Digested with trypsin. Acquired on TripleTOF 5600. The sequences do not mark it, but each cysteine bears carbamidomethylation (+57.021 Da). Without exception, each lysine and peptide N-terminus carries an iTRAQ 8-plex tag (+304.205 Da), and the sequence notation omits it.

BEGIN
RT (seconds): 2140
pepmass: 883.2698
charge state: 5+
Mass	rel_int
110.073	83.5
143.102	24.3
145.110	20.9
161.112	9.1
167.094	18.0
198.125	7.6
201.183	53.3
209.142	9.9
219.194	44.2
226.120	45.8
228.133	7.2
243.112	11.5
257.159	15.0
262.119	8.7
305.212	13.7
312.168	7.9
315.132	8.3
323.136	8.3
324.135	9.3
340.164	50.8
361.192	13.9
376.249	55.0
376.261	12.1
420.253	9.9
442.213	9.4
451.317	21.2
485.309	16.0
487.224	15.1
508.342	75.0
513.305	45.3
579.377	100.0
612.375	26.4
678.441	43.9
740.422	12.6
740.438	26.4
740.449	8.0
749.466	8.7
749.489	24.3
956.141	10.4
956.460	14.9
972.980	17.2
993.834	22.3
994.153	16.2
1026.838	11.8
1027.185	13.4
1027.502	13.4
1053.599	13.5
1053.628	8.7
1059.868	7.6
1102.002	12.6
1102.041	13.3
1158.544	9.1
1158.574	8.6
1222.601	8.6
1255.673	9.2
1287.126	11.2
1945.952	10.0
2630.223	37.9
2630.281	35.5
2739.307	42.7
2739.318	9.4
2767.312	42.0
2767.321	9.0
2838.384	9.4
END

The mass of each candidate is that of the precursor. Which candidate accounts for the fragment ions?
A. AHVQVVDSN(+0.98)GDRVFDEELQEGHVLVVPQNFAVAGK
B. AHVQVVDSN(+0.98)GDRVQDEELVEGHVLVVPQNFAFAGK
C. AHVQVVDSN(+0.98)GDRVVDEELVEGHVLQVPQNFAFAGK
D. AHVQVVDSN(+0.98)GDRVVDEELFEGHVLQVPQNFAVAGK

Answer: A
Matching the b and y ions to the spectrum gives 24 for A, 11 for B, 11 for C and 15 for D.

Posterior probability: 90%
Identified fragments:
- 579.377: y3
- 110.073: imm H
- 508.342: y2
- 376.249: b1
- 340.164: int PQN
- 226.120: int PQ
- 513.305: b2
- 678.441: y4
- 2630.281: b21
- 740.438: b4
- 612.375: b3
- 749.489: y5
- 993.834: b24 3+
- 451.317: y1
- 972.980: b15 2+
- 485.309: a2
- 257.159: b2 2+
- 305.212: whole tag
- 1053.599: b7
- 1102.041: b17 2+
- 1026.838: b25 3+
- 1287.126: b20 2+
- 956.141: b23 3+
- 420.253: b5 2+
- 2739.318: a22
- 1255.673: b9
- 2767.321: b22
- 262.119: int NF
- 1158.574: b18 2+
- 1222.601: b19 2+
- 315.132: int QEG
- 198.125: int PQ-CO
- 1059.868: b26 3+
- 228.133: int VQ